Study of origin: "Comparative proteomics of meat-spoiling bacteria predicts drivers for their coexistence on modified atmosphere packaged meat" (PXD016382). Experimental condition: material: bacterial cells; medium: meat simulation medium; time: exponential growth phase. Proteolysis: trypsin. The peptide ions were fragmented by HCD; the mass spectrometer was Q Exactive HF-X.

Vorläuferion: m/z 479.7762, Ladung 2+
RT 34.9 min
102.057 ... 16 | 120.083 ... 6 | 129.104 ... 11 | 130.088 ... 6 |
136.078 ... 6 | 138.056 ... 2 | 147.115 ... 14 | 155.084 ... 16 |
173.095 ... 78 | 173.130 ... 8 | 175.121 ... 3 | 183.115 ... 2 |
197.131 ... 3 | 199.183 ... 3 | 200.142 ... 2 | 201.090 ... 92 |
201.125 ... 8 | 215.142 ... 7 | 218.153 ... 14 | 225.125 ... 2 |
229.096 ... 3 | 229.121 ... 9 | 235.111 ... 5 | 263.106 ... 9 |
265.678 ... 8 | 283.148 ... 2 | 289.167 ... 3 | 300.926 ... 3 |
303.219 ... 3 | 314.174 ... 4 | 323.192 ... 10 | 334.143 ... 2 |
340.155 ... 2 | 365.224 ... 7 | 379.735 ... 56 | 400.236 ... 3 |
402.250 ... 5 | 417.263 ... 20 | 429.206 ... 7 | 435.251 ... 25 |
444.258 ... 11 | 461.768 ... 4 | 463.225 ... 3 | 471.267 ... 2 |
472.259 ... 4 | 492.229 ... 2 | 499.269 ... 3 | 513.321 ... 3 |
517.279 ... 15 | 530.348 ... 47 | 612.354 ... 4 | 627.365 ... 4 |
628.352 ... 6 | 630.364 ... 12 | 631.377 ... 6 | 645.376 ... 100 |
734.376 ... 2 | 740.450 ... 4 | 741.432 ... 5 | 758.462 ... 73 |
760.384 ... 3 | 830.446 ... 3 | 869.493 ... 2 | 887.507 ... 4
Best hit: AEIDINRK (almost certain)
Elemental formula: C40H71N13O14; Monoisotopic mass: 957.5243 Da; Mass error: +14.1 ppm; From protein: Large ribosomal subunit protein bL20 (rplT, A0AAW9K674); Location: 86-93; Measured neutral mass: 957.538 Da; Cleavage: one end was not made by the enzyme; Stretches of unproven order: none
Fragment ions:
102.057 ... 16 <imm(E)> | 120.083 ... 6 <?> | 129.104 ... 11 <y1-H2O> | 130.088 ... 6 <y1-NH3> |
136.078 ... 6 <?> | 138.056 ... 2 <?> | 147.115 ... 14 <y1> | 155.084 ... 16 <?> |
173.095 ... 78 <a2> | 173.130 ... 8 <?> | 175.121 ... 3 <?> | 183.115 ... 2 <?> |
197.131 ... 3 <?> | 199.183 ... 3 <?> | 200.142 ... 2 <?> | 201.090 ... 92 <b2> |
201.125 ... 8 <internal ID-CO> | 215.142 ... 7 <?> | 218.153 ... 14 <?> | 225.125 ... 2 <?> |
229.096 ... 3 <?> | 229.121 ... 9 <internal ID> | 235.111 ... 5 <?> | 263.106 ... 9 <?> |
265.678 ... 8 <y4 2+> | 283.148 ... 2 <?> | 289.167 ... 3 <?> | 300.926 ... 3 <?> |
303.219 ... 3 <y2> | 314.174 ... 4 <b3> | 323.192 ... 10 <y5 2+> | 334.143 ... 2 <?> |
340.155 ... 2 <?> | 365.224 ... 7 <?> | 379.735 ... 56 <y6 2+> | 400.236 ... 3 <y3-NH3> |
402.250 ... 5 <?> | 417.263 ... 20 <y3> | 429.206 ... 7 <b4> | 435.251 ... 25 <y7-H2O 2+> |
444.258 ... 11 <y7 2+> | 461.768 ... 4 <?> | 463.225 ... 3 <?> | 471.267 ... 2 <precursor-NH3 2+> |
472.259 ... 4 <?> | 492.229 ... 2 <?> | 499.269 ... 3 <internal DINR> | 513.321 ... 3 <y4-NH3> |
517.279 ... 15 <?> | 530.348 ... 47 <y4> | 612.354 ... 4 <?> | 627.365 ... 4 <y5-H2O> |
628.352 ... 6 <y5-NH3> | 630.364 ... 12 <?> | 631.377 ... 6 <?> | 645.376 ... 100 <y5> |
734.376 ... 2 <?> | 740.450 ... 4 <y6-H2O> | 741.432 ... 5 <y6-NH3> | 758.462 ... 73 <y6> |
760.384 ... 3 <?> | 830.446 ... 3 <?> | 869.493 ... 2 <y7-H2O> | 887.507 ... 4 <y7>